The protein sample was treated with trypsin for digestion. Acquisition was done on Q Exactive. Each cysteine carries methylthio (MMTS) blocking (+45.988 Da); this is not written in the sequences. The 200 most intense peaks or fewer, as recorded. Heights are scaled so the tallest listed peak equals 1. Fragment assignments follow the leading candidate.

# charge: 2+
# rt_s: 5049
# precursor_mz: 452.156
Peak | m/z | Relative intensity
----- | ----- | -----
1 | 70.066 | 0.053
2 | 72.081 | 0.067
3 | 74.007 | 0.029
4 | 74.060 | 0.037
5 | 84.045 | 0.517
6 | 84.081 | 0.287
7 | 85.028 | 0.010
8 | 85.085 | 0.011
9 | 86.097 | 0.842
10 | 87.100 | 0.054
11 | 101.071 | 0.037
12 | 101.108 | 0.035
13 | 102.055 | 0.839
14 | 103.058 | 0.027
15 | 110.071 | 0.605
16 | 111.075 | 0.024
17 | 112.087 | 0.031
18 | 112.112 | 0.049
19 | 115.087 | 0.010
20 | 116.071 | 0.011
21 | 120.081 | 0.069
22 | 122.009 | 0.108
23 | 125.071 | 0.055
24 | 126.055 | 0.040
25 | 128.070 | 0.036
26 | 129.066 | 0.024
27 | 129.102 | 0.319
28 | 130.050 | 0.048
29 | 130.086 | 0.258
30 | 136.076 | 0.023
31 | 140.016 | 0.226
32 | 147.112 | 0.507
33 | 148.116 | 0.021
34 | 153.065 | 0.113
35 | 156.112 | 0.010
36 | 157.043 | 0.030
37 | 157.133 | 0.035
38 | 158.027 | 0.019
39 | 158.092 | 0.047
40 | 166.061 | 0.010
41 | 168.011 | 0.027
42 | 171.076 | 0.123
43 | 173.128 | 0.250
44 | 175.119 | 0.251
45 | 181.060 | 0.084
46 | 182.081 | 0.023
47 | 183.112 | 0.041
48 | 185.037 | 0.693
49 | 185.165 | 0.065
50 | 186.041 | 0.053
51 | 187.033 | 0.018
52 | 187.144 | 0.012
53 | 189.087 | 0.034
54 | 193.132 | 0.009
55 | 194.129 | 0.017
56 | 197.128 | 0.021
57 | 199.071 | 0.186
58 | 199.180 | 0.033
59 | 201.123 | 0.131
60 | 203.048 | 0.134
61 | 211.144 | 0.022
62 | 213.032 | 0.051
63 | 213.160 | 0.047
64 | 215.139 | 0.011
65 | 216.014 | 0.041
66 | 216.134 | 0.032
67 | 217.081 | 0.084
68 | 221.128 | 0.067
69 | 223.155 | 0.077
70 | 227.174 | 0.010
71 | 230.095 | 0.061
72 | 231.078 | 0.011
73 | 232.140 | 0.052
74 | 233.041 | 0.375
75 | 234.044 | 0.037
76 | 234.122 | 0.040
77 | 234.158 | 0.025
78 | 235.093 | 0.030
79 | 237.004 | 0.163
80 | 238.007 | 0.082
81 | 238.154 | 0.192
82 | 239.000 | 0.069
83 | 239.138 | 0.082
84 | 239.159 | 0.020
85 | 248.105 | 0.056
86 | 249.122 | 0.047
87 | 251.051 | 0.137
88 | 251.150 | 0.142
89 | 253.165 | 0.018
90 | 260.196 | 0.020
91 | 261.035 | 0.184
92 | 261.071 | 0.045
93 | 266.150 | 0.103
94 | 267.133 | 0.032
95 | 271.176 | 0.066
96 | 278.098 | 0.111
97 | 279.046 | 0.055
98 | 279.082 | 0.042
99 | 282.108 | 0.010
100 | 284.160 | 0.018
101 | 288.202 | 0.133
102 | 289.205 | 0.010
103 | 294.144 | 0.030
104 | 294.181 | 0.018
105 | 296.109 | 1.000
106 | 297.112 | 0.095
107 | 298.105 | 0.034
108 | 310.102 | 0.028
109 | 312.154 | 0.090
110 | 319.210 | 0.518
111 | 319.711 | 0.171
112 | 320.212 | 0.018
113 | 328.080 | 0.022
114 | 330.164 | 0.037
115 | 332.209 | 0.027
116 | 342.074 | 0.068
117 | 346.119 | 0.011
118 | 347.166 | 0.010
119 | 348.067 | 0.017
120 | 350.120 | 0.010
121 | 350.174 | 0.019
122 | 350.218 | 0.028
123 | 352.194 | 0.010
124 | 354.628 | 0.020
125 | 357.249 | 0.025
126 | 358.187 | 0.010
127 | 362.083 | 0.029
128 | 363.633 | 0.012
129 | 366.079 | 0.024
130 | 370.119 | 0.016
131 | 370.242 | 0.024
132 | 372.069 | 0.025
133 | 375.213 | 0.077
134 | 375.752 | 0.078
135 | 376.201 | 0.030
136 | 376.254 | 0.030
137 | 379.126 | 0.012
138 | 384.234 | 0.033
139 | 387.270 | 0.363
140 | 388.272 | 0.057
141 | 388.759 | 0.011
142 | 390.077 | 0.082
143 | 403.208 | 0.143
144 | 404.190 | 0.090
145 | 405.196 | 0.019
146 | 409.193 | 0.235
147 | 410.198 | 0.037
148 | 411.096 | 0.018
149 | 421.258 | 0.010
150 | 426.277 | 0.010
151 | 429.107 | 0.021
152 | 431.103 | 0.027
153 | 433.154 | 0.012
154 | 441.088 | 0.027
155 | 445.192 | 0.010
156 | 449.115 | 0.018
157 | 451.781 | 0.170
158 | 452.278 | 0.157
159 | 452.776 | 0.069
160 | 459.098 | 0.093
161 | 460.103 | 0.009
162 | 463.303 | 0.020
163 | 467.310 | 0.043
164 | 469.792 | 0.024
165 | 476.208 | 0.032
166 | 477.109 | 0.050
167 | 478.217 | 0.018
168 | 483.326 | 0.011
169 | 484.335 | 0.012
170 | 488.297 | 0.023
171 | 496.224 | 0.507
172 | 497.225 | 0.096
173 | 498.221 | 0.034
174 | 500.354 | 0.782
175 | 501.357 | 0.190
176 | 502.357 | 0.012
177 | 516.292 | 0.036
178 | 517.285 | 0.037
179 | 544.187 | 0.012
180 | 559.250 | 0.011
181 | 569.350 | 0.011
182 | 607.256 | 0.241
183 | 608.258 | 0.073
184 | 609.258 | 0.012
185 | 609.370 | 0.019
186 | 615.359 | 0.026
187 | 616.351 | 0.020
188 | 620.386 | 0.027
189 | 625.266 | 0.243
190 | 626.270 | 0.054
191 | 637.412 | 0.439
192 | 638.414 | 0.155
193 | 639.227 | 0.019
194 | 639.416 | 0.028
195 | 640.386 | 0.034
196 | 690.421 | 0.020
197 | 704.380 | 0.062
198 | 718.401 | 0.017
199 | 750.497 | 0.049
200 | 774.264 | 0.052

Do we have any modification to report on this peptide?
No.

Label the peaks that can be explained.
147.112 (y1 +K) | 296.109 (y2 +C) | 409.193 (y3 +L) | 496.224 (y4 +S) | 625.266 (y5 +E) | 774.264 (y6 +C) | 279.046 (b2 +EC) | 129.102 (y1-H2O) | 130.086 (y1-NH3) | 278.098 (y2-H2O) | 279.082 (y2-NH3) | 478.217 (y4-H2O) | 607.256 (y5-H2O) | 379.126 (y6-NH3++) | 261.035 (b2-H2O) | 390.077 (b3-H2O) | 477.109 (b4-H2O) | 102.055 (a1) | 251.051 (a2) | 312.154 (int. ESL-H2O) | 330.164 (int. ESL) | 348.067 (int. CES-H2O) | 350.120 (int. SLC) | 366.079 (int. CES) | 84.045 (imm E-H2O) | 84.081 (imm K-NH3) | 86.097 (imm L/I) | 101.108 (imm K) | 85.085 (imm K-NH3 13C) | 87.100 (imm L/I 13C) | 103.058 (a1 13C) | 148.116 (y1 13C) | 297.112 (y2 13C) | 410.198 (y3 13C) | 497.225 (y4 13C) | 608.258 (y5-H2O 13C) | 609.258 (y5-H2O 13C2) | 626.270 (y5 13C)

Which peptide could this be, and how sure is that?
1) ECESLCK | 99%

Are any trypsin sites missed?
None.

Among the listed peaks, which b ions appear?
b2.

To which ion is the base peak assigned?
For m/z 296.109, the assignment is y2: the last 2 residues (CK), charge 1+.

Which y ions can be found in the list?
y1, y2, y3, y4, y5 and y6.